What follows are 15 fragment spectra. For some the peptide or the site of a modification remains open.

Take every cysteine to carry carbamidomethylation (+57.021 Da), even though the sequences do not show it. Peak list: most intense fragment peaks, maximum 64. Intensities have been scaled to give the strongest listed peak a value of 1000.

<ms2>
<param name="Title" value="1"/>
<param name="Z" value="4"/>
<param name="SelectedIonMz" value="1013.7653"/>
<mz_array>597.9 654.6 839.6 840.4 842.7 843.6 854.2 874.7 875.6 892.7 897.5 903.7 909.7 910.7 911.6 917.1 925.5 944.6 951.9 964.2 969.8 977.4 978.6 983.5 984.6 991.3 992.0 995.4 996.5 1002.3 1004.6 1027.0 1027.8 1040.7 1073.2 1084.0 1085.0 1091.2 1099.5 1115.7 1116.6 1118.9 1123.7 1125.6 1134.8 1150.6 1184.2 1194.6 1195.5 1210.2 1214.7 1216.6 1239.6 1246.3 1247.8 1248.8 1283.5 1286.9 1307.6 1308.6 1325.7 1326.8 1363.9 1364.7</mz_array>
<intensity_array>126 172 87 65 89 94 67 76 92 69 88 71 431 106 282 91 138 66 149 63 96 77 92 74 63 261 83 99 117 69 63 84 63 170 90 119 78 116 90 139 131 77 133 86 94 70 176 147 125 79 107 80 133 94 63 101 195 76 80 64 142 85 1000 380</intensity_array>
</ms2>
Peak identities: y_9 = 1004.6; y_15^2 = 839.6; y_17^2 = 925.5; y_18^2 = 991.3; y_19^2 = 1040.7; y_20^2 = 1091.2; y_21^2 = 1134.8; y_22^2 = 1184.2; y_25^2 = 1363.9; y_25^3 = 909.7; b_9 = 983.5; b_11 = 1125.6; b_13 = 1325.7; b_12-H2O = 1194.6; b_13-H2O or y_37-H2O^3 = 1307.6; b_12-H2O M+1 = 1195.5; b_13 M+1 = 1326.8
Proposed peptides:
  IPTNLTDVEAASLPYVVSTVMTALCDVGELKENNTASK with an M+1 precursor (probable)
PTMs: only the fixed ones
Calculated monoisotopic mass: 4050.0177 Da
Explained intensity: 40%
Neutral mass: 4051.032 Da (M+1 peak)
Order taken from the database: I1-E9, S12-L13, P14-V16, T22-A23, L24-E29, L30-K38

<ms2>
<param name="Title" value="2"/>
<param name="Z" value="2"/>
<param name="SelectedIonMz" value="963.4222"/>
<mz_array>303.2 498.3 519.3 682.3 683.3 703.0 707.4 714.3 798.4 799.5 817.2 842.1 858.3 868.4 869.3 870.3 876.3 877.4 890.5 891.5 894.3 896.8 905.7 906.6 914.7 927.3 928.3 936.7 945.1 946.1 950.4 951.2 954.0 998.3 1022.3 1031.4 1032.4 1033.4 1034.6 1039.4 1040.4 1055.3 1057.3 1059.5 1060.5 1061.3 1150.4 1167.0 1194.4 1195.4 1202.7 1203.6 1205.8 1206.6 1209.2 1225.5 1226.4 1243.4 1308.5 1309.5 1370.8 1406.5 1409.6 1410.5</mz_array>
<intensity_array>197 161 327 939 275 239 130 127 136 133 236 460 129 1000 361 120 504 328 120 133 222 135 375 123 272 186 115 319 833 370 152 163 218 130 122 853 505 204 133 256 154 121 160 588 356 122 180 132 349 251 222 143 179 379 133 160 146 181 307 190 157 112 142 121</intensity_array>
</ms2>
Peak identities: y_2 = 303.2; y_4 = 519.3; y_5 = 682.3; y_6 = 868.4; y_7 = 1031.4; y_8 = 1194.4; y_9 = 1308.5; y_10 = 1409.6; b_8 = 894.3; b_9 = 1057.3; b_10 = 1243.4; b_11 = 1406.5; b_7-NH3 = 714.3; b_8-H2O = 876.3; b_9-H2O = 1039.4; b_10-H2O = 1225.5; prec-H2O^2 = 954.0; y_5 M+1 = 683.3; y_6 M+1 = 869.3; b_8-H2O M+1 = 877.4; y_7 M+1 = 1032.4; y_8 M+1 = 1195.4; y_9 M+1 = 1309.5; y_10 M+1 = 1410.5
Proposed peptides:
  EGIDTTNYYWYTDQR with an M+1 precursor (secure)
PTMs: none
Calculated monoisotopic mass: 1923.8275 Da
Explained intensity: 48%
Neutral mass: 1924.830 Da (M+1 peak)
Order taken from the database: E1-T5, T12-D13, Q14-R15

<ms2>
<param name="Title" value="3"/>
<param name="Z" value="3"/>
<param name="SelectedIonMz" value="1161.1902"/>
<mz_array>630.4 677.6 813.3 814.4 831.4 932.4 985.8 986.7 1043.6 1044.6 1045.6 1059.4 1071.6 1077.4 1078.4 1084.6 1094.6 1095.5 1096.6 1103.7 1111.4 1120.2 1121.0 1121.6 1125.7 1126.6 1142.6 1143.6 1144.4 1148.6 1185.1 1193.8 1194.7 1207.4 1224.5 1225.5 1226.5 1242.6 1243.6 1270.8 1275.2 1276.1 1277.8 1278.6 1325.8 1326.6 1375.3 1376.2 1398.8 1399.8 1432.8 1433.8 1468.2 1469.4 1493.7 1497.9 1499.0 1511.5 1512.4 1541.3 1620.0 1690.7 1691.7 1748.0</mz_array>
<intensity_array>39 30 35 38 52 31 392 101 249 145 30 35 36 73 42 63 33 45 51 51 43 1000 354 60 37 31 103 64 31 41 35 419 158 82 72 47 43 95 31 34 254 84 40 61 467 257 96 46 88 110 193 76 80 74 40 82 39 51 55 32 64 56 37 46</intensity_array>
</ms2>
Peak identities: y_17^2 = 985.8; y_19^2 = 1071.6; y_20^2 = 1120.2; y_21^2 = 1193.8; y_22^2 = 1275.2; y_23^2 = 1325.8; y_24^2 = 1375.3; y_25^2 = 1432.8; y_26^2 = 1468.2; b_9 = 831.4; b_10 = 932.4; b_11 = 1095.5; b_12 = 1242.6; b_15 = 1511.5; b_11-H2O = 1077.4; b_12-H2O = 1224.5; b_15-H2O = 1493.7; b_12 M+1 = 1243.6
Proposed peptides:
  DNGDGSADVTYFPTAPGEYAVHILCNEDDIPK with an M+1 precursor (probable)
PTMs: only the fixed ones
Calculated monoisotopic mass: 3479.5463 Da
Explained intensity: 51%
Taxon: Magallana gigas
Neutral mass: 3480.549 Da (M+1 peak)
Order taken from the database: D1-S6, T14-A15, P16-K32

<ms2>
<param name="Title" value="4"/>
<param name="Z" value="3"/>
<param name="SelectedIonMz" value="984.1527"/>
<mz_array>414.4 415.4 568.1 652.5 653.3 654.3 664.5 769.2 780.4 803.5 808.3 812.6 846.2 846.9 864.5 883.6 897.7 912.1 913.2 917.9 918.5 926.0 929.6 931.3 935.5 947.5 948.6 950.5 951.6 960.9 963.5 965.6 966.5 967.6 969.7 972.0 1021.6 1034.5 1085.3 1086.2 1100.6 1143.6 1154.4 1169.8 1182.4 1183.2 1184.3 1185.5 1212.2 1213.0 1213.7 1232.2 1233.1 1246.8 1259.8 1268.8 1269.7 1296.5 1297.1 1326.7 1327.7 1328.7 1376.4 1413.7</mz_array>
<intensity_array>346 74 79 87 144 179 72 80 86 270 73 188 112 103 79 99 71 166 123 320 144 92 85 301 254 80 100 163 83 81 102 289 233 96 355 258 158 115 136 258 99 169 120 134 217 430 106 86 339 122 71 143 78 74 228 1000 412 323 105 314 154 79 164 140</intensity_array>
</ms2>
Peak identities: y_4 = 414.4; y_6 = 664.5; y_10 = 1100.6; y_12 = 1326.7; y_13 = 1413.7; y_16^2 = 883.6; y_21^2 = 1154.4; y_23^2 = 1232.2; y_25^2 = 1296.5; y_26^2 = 1376.4; y_26^3 = 917.9; y_27^3 = 950.5; b_8 = 780.4; b_15^2 = 769.2; b_16^2 = 812.6; b_19^2 = 960.9; b_20^2 = 1034.5; b_22^2 = 1143.6; b_23^2 = 1212.2; b_24^2 = 1268.8; b_26^3 = 897.7; b_27^3 = 935.5; b_16-H2O^2 = 803.5; b_11 or y_18^2 = 1021.6; y_4 M+1 = 415.4; y_12 M+1 = 1327.7
Proposed peptides:
  TPCGAVGHGALYHSQSPEAFFAHIPGIK with an M+1 precursor (secure)
PTMs: only the fixed ones
Calculated monoisotopic mass: 2948.4392 Da
Explained intensity: 48%
Neutral mass: 2949.436 Da (M+1 peak)
Order taken from the database: G4-A5, V6-G7, G9-Y12, H13-Q15, P17-E18, F21-A22, P25-G26

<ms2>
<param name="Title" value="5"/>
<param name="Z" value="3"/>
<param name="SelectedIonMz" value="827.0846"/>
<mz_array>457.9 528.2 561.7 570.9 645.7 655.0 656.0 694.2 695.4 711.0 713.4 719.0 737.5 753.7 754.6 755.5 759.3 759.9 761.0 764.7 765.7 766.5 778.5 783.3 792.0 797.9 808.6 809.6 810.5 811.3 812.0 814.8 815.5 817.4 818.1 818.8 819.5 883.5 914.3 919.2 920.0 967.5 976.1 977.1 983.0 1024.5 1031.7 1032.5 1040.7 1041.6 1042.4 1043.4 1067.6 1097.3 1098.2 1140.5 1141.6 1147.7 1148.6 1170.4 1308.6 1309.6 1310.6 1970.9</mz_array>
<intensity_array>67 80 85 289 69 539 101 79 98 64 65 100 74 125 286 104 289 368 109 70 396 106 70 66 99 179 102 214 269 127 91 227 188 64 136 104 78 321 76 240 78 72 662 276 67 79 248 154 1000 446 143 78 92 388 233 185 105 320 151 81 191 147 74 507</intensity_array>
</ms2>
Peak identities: y_8 = 914.3; y_8^2 = 457.9; y_10 = 1140.5; y_10^2 = 570.9; y_12 = 1308.6; y_12^2 = 655.0; y_14^2 = 754.6; y_15^2 = 818.8; y_16^2 = 883.5; y_17^2 = 919.2; y_18^2 = 976.1; y_19^2 = 1040.7; y_19^3 = 694.2; y_20^2 = 1097.3; y_21^2 = 1147.7; y_21^3 = 765.7; y_22^3 = 797.9; b_5 = 528.2; b_11 = 1170.4; b_15^2 = 783.3; b_20^2 = 1067.6; y_7-H2O = 809.6; y_19-H2O^2 = 1031.7; b_7-H2O = 695.4; b_10-H2O = 1024.5; b_16-H2O^2 = 817.4; y_10 M+1 = 1141.6; y_12 M+1 = 1309.6
Proposed peptides:
  SPTIENAEEAKPAPESPKQETPK with an M+1 precursor (secure)
PTMs: none
Calculated monoisotopic mass: 2477.2286 Da
Explained intensity: 55%
Neutral mass: 2478.232 Da (M+1 peak)
Order taken from the database: A10-K11, P12-A13, P14-E15, S16-E20, T21-K23

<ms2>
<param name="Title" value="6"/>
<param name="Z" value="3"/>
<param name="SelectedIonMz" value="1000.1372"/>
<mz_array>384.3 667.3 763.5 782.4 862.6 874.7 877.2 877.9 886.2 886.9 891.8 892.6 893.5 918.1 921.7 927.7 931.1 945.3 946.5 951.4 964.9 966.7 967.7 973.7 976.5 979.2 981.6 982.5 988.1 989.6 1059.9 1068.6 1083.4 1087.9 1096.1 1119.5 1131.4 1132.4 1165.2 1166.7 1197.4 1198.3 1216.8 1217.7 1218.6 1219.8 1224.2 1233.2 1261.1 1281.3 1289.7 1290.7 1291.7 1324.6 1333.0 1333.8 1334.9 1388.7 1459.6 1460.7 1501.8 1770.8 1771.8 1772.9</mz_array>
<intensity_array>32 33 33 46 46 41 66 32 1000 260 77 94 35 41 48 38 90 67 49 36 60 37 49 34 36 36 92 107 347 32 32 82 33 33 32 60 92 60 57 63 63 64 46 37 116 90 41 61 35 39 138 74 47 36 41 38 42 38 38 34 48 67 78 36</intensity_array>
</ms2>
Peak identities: y_7 = 763.5; y_8 = 862.6; y_10 = 1119.5; y_12^2 = 667.3; b_9 = 988.1; b_11 = 1218.6; b_20^2 = 1068.6; b_23^2 = 1233.2; b_24^2 = 1289.7; b_18-H2O^2 = 931.1; b_11 M+1 = 1219.8
Proposed peptides:
  CPVLQGYGLTETCGAGTIQEVDDLSTGR with an M+1 precursor (uncertain)
Neutral mass: 2997.390 Da (M+1 peak)

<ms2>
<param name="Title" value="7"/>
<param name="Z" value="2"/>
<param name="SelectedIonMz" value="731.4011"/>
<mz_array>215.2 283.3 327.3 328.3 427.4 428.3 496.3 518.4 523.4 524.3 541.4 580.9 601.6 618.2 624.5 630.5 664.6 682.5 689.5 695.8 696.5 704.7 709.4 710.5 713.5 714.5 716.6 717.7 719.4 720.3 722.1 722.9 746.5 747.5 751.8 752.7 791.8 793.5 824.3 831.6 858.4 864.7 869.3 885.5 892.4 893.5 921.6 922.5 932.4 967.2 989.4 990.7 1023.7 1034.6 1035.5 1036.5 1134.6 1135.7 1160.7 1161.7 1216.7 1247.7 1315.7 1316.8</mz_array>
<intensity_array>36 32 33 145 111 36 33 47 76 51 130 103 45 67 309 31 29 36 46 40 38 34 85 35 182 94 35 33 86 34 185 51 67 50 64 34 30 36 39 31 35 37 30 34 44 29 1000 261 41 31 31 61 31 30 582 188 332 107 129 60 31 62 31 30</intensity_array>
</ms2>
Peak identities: y_6 = 709.4; y_8 = 921.6; y_9 = 1035.5; y_9^2 = 518.4; y_10 = 1134.6; y_11 = 1247.7; y_11^2 = 624.5; b_2 = 215.2; b_3 = 328.3; b_4 = 427.4; b_5 = 541.4; b_11 = 1216.7; b_12 = 1315.7; y_3-H2O = 327.3; b_5-H2O = 523.4; prec-H2O^2 = 722.1; b_4 M+1 = 428.3; y_6 M+1 = 710.5; y_8 M+1 = 922.5; y_9 M+1 = 1036.5; y_10 M+1 = 1135.7; b_12 M+1 = 1316.8
Proposed peptides:
  TLIVNPDNSYVVK (secure)
PTMs: none
Calculated monoisotopic mass: 1460.7875 Da
Explained intensity: 65%
Neutral mass: 1460.788 Da
Order taken from the database: T1-L2, P6-D7, N8-V11

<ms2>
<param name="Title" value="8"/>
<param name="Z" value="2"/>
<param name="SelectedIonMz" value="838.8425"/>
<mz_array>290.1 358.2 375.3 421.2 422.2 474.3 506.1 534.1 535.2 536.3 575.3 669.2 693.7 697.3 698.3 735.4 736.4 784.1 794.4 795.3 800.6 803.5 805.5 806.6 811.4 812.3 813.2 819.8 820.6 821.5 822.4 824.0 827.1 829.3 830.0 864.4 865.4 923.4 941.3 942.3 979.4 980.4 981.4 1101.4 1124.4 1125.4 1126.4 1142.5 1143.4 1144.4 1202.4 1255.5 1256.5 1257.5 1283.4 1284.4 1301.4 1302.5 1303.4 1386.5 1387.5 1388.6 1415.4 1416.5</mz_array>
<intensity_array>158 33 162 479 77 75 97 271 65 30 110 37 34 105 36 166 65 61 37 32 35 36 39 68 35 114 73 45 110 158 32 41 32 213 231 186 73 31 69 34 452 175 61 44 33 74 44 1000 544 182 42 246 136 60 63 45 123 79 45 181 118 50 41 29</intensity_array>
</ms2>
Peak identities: y_3 = 375.3; y_4 = 474.3; y_5 = 575.3; y_6 = 735.4; y_7 = 864.4; y_8 = 979.4; y_9 = 1142.5; y_10 = 1255.5; y_11 = 1386.5; b_2 = 290.1; b_3 = 421.2; b_4 = 534.1; b_5 = 697.3; b_6 = 812.3; b_7 = 941.3; b_8 = 1101.4; b_9 = 1202.4; b_10 = 1301.4; b_11 = 1415.4; y_3-NH3 = 358.2; y_9-H2O = 1124.4; y_9-NH3 = 1125.4; b_7-H2O = 923.4; b_10-H2O = 1283.4; a_4 = 506.1; a_5 = 669.2; prec-H2O^2 = 829.3; b_3 M+1 = 422.2; b_4 M+1 = 535.2; b_5 M+1 = 698.3; y_6 M+1 = 736.4; b_6 M+1 = 813.2; y_7 M+1 = 865.4; b_7 M+1 = 942.3; y_8 M+1 = 980.4; y_9-NH3 M+1 = 1126.4; y_9 M+1 = 1143.4; y_10 M+1 = 1256.5; b_10-H2O M+1 = 1284.4; b_10 M+1 = 1302.5; y_11 M+1 = 1387.5; b_11 M+1 = 1416.5
Proposed peptides:
  CEMIYDECTVNNK with an M+1 precursor (secure)
PTMs: only the fixed ones
Calculated monoisotopic mass: 1674.6688 Da
Explained intensity: 81%
Neutral mass: 1675.670 Da (M+1 peak)
Order taken from the database: C1-E2, N12-K13

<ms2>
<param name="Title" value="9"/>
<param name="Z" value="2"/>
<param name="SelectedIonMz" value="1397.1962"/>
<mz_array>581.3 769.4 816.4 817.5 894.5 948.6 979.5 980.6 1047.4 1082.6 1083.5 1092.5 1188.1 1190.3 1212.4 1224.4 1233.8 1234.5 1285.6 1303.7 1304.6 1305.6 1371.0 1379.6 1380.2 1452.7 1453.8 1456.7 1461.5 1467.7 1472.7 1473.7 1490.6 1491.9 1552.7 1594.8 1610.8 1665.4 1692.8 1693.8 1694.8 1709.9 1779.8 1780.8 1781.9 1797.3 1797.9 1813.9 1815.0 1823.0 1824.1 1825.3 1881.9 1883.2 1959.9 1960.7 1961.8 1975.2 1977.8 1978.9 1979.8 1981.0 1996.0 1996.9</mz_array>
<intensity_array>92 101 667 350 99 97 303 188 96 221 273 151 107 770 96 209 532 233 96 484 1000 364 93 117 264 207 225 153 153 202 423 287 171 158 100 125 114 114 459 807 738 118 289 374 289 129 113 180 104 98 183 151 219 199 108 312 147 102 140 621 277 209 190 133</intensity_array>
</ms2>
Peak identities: y_7 = 816.4; y_8 = 979.5; y_9 = 1092.5; y_11 = 1304.6; y_12 = 1467.7; y_14 = 1693.8; y_15 = 1780.8; y_16 = 1881.9; y_21^2 = 1190.3; y_22^2 = 1233.8; b_9-H2O = 894.5; b_11-H2O = 1082.6; b_11-NH3 = 1083.5; b_17-NH3 = 1797.9; b_18-H2O = 1959.9; y_7 M+1 = 817.5; y_8 M+1 = 980.6; y_11 M+1 = 1305.6; y_14 M+1 = 1694.8; y_15 M+1 = 1781.9
Proposed peptides:
  TLISPEGTITSPEYPN[Deamidated]LYPLNANCK (probable)
PTMs: deamidation on N16
Calculated monoisotopic mass: 2792.3579 Da
Explained intensity: 48%
Taxon: Magallana gigas
Neutral mass: 2792.378 Da
Order taken from the database: T1-I3, P5-I9, P12-E13, P15-N16, P19-K25

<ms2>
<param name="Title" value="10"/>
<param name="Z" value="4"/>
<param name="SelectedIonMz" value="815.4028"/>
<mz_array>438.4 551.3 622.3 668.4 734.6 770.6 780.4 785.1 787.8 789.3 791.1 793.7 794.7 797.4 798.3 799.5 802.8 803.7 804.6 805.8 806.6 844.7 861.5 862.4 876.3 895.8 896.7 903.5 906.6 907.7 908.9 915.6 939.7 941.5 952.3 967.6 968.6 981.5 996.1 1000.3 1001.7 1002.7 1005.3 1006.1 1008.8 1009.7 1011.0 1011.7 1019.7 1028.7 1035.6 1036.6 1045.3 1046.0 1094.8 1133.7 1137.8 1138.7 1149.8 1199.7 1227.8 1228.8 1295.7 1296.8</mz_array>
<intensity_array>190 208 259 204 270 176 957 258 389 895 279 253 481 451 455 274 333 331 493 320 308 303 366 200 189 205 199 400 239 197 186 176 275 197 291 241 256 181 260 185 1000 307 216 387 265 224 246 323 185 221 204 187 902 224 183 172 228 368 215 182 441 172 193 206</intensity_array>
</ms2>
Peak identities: y_4 = 551.3; y_7 = 804.6; y_8 = 861.5; y_18^2 = 1001.7; y_19^2 = 1045.3; y_20^2 = 1094.8; b_6 = 668.4; b_23^2 = 1227.8; b_21-H2O^2 = 1133.7; y_24^2 or b_25-H2O^2 = 1295.7; y_8 M+1 = 862.4
Proposed peptides:
  LLNLDVAMISVSPIDNHGFCSLGPGVDCTR with an M+1 precursor (uncertain)
  LLNLDVAMISVSPIDN[Deamidated]HGFCSLGPGVDCTR (outside chance)
Deamidation and a 13C precursor both add about 1 Da.
Neutral mass: 3257.582 Da (M+1 peak)

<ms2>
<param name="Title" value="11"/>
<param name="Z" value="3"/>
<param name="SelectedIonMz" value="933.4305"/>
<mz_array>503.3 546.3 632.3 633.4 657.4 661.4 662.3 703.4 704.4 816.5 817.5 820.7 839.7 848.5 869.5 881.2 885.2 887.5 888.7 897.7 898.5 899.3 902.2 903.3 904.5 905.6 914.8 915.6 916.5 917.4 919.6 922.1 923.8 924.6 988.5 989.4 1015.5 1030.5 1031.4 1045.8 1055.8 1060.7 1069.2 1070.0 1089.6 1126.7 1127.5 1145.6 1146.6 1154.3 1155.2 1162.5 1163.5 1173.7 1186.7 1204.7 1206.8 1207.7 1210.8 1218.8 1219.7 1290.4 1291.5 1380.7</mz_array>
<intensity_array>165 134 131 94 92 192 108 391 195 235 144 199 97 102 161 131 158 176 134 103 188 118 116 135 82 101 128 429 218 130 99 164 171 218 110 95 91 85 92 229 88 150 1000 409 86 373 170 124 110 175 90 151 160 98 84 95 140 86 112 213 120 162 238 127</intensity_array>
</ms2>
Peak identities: y_5 = 546.3; y_10 = 1015.5; y_15^2 = 820.7; y_16^2 = 885.2; y_20^2 = 1069.2; y_22^2 = 1154.3; y_23^2 = 1218.8; b_6 = 661.4; b_21^2 = 1126.7; b_9-H2O = 898.5; b_6 M+1 = 662.3; b_9-H2O M+1 = 899.3
Proposed peptides:
  DFVEGLPSALEYDCGEGGQNLSVGQR with an M+1 precursor (probable)
PTMs: only the fixed ones
Calculated monoisotopic mass: 2796.2661 Da
Explained intensity: 28%
Neutral mass: 2797.270 Da (M+1 peak)
Order taken from the database: D1-V3, G5-L6, P7-L10, Y12-E16, G17-L21, S22-R26

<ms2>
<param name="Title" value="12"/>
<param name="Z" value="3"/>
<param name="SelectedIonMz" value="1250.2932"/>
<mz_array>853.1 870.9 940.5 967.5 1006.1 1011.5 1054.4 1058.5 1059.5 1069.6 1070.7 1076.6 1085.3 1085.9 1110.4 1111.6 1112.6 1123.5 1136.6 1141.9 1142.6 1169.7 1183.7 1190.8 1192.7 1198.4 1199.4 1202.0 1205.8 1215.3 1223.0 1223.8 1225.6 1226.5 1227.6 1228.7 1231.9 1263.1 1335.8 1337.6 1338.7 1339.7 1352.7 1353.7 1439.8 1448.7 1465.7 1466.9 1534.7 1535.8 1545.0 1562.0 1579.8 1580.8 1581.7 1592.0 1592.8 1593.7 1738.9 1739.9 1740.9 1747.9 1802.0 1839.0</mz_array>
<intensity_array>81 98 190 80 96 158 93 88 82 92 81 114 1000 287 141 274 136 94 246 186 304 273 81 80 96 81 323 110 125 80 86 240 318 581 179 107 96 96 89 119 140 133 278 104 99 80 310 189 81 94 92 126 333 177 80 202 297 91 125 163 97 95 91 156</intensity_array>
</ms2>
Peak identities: y_9 = 967.5; y_10 = 1054.4; y_11 = 1111.6; y_12 = 1226.5; y_15 = 1535.8; y_16 = 1592.8; y_17 = 1739.9; y_17^2 = 870.9; y_18 = 1839.0; y_21^2 = 1085.3; y_22^2 = 1142.6; y_23^2 = 1199.4; b_8 = 940.5; b_9 = 1069.6; b_12 = 1352.7; b_13 = 1465.7; b_14 = 1579.8; b_16 = 1747.9; b_22^2 = 1205.8; b_34^2 = 1802.0; y_23-NH3^2 = 1190.8; a_11 = 1225.6; y_11 M+1 = 1112.6; y_12 M+1 = 1227.6; b_12 M+1 = 1353.7; b_13 M+1 = 1466.9; b_14 M+1 = 1580.8; y_16 M+1 = 1593.7; y_17 M+1 = 1740.9
Proposed peptides:
  ELPDEDKIELAVINPAYVM[Oxidation]GPVIN[Deamidated]GSMSTSSEVVK (favoured)
  ELPDEDKIELAVINPAYVM[Oxidation]GPVINGSMSTSSEVVK with an M+1 precursor (outside chance)
Neutral mass: 3747.858 Da

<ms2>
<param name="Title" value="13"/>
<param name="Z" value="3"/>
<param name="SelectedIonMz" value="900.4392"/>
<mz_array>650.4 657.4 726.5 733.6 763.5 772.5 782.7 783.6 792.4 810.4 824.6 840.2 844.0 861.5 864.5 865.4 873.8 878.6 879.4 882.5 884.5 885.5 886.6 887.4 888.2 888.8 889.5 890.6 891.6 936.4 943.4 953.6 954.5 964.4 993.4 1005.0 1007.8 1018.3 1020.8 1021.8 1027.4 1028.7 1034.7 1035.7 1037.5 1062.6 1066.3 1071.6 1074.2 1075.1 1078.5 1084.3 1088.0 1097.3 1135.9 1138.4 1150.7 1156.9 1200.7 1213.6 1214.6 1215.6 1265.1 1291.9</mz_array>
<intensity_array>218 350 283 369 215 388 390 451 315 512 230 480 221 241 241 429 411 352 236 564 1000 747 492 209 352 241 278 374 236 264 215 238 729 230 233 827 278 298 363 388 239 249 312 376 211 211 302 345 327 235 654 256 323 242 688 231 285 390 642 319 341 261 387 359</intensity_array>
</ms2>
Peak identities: y_6 = 657.4; y_7 = 772.5; y_10 = 1135.9; y_17^2 = 954.5; y_21^2 = 1200.7; b_7 = 792.4
Proposed peptides:
  GLEEDFTIDSQEISHILDGNVPDR (probable)
PTMs: none
Calculated monoisotopic mass: 2698.2722 Da
Explained intensity: 13%
Neutral mass: 2698.296 Da
Order taken from the database: G1-E3, E4-T7, I8-S14, H15-L17, G19-R24

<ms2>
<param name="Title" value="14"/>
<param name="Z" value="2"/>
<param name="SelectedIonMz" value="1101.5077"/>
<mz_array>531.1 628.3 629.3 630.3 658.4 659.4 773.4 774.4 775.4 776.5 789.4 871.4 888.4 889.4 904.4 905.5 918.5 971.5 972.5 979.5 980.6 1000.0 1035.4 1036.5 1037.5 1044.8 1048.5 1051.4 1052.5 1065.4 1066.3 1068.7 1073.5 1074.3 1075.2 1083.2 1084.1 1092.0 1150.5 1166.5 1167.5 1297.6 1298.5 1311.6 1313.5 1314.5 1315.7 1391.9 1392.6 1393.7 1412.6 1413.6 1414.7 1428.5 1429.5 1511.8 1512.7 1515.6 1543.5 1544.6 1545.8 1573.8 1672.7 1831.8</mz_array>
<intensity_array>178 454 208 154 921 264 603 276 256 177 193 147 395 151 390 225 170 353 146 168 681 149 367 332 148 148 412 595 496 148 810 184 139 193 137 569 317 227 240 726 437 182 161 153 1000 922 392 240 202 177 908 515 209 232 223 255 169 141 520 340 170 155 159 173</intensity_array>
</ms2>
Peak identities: y_6 = 658.4; y_7 = 773.4; y_8 = 904.4; y_9 = 1051.4; y_10 = 1166.5; y_11 = 1313.5; y_12 = 1412.6; y_13 = 1511.8; y_15 = 1831.8; y_16^2 = 980.6; b_6 = 789.4; b_7 = 888.4; b_8 = 1035.4; b_9 = 1150.5; b_10 = 1297.6; b_11 = 1428.5; b_12 = 1543.5; b_7-NH3 = 871.4; a_12 = 1515.6; prec-H2O^2 = 1092.0; y_6 M+1 = 659.4; y_7 M+1 = 774.4; b_7 M+1 = 889.4; y_8 M+1 = 905.5; y_9 M+1 = 1052.5; y_10 M+1 = 1167.5; b_10 M+1 = 1298.5; y_11 M+1 = 1314.5; y_12 M+1 = 1413.6; b_11 M+1 = 1429.5; y_13 M+1 = 1512.7; b_12 M+1 = 1544.6
Proposed peptides:
  LQQCCVVFDFMDPVSDLK with an M+1 precursor (secure)
PTMs: only the fixed ones
Calculated monoisotopic mass: 2200.0003 Da
Explained intensity: 63%
Neutral mass: 2201.001 Da (M+1 peak)
Order taken from the database: L1-Q2, P13-K18

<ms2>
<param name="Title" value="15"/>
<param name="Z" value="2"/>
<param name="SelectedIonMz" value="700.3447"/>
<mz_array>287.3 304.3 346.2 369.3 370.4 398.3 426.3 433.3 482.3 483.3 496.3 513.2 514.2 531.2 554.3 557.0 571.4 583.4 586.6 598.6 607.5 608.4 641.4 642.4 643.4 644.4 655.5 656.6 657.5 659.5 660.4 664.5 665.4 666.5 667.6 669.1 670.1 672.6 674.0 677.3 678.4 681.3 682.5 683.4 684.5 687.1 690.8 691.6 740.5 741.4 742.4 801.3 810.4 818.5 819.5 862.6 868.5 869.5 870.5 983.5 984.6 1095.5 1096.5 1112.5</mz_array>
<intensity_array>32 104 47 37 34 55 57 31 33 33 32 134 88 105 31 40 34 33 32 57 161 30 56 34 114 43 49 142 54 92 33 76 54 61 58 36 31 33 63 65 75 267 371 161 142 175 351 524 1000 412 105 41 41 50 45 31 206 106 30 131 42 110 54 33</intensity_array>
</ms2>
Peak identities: y_2 = 304.3; y_3 = 433.3; y_5 = 643.4; y_6 = 740.5; y_7 = 868.5; y_8 = 983.5; y_9 = 1112.5; y_9^2 = 557.0; y_10^2 = 607.5; y_11^2 = 664.5; b_5 = 531.2; b_6 = 659.5; b_10 = 1095.5; b_4-H2O = 398.3; b_5-H2O = 513.2; b_6-H2O = 641.4; prec-H2O^2 = 690.8; y_5 M+1 = 644.4; b_6 M+1 = 660.4; y_6 M+1 = 741.4; y_7 M+1 = 869.5; y_8 M+1 = 984.6; b_10 M+1 = 1096.5
Proposed peptides:
  ANTEDKPPLEER with an M+1 precursor (secure)
PTMs: none
Calculated monoisotopic mass: 1397.6787 Da
Explained intensity: 51%
Neutral mass: 1398.675 Da (M+1 peak)
Order taken from the database: P8-L9, E11-R12

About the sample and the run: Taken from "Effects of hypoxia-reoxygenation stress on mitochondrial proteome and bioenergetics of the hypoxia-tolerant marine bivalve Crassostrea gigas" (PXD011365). Organism of origin: Magallana gigas. Sample conditions: material: gill mitochondria; extract: phosphoprotein-enriched mitochondrial proteins. The sample was digested using trypsin. Fragment tolerance: 0.5 m/z.